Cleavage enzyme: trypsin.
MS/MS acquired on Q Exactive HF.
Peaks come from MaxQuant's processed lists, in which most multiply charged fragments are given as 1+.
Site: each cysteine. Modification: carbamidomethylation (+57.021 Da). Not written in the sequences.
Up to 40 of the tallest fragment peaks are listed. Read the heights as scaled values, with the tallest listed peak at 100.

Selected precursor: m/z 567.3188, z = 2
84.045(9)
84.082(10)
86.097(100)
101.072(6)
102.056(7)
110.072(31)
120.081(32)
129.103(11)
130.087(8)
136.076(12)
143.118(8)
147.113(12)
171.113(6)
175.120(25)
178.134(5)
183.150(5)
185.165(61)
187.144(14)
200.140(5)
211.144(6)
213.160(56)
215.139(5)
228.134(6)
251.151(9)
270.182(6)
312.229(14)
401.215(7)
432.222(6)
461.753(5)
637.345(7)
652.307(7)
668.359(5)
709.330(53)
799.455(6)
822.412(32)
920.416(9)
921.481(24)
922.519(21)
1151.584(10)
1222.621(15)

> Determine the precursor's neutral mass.
M = (m/z − 1.00728) × 2 = 1132.623 Da.

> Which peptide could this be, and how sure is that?
1. LVVLGGYGAER	99%

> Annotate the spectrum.
84.045 E-H2O immonium
86.097 L/I immonium
102.056 E immonium
136.076 Y immonium
143.118 int. LG-CO
171.113 int. LG
175.120 y1+
185.165 a2+
213.160 b2+
228.134 int. LGG
270.182 int. VLG
312.229 b3+
432.222 y4+
652.307 y6+
709.330 y7+
822.412 y8+
921.481 y9+

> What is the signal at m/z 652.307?
The ion y6+ accounts for m/z 652.307: the last 6 residues (GYGAER), charge 1+.

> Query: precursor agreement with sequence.
theoretical_mz=567.3193; error=-0.9 ppm.

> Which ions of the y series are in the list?
y1, y4, y6, y7, y8 and y9.

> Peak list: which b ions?
b2 and b3.